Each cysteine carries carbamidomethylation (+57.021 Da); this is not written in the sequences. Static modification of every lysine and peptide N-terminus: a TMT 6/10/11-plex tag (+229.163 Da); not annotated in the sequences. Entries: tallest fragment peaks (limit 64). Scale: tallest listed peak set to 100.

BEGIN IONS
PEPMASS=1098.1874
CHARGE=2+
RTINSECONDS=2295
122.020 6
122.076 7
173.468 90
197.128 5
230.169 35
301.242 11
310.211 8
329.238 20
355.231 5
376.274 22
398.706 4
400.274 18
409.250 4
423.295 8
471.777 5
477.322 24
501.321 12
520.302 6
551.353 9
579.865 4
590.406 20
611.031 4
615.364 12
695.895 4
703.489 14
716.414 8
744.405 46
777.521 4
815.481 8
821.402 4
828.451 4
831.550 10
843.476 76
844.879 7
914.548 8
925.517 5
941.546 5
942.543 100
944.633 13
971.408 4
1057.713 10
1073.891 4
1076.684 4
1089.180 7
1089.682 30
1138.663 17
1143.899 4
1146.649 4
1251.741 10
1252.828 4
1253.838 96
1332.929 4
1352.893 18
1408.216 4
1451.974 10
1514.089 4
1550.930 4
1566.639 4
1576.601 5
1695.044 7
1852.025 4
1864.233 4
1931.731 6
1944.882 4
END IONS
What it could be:
  VATNEVVPVLLQLLTK (prob. 99%)
Modified residues: only the fixed ones | Formula: C96[13C]8H181N21[15N]2O27 | Theoretical neutral mass: 2194.3706 Da | Intensity explained: 75% | Cleavages seen: 14 of 15 | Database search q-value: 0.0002 | Protein: Importin-95 (CTHT_0012280, G0S143) | Residues: 322-337 | Neutral mass: 2194.360 Da | Residues whose order the peaks leave open: P8-V9
Ions assigned:
y1	376.274
y2	477.322
y3	590.406
y4	703.489
y5	831.550
y6	944.633
y7	1057.713
y9	1253.838
y10	1352.893
y11	1451.974
y13	1695.044
b1	329.238
b2	400.274
b3	501.321
b4	615.364
b5	744.405
b6	843.476
b7	942.543
b9	1138.663
b10	1251.741
b7-NH3	925.517
a1	301.242
a5	716.414
a6	815.481
a7	914.548
prec-H2O++	1089.180
prec-NH3++	1089.682
int. VP	197.128
int. PVL	310.211
int. LLQ	355.231
int. PVLL	423.295
int. PVLLQ	551.353
cleaved tag	230.169

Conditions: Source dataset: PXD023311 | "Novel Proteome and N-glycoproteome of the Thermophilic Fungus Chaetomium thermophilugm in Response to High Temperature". This one is from Thermochaetoides thermophila. Conditions of this sample: strain: CGMCC 3.17990; material: mycelium; medium: CCM medium; time: 3 days growth; temperature: 30, 50 and 55 °C mixed in one TMT set; fraction: 15. The enzyme used for digestion was trypsin. The mass spectrometer used was Q Exactive Plus, with HCD as the fragmentation method.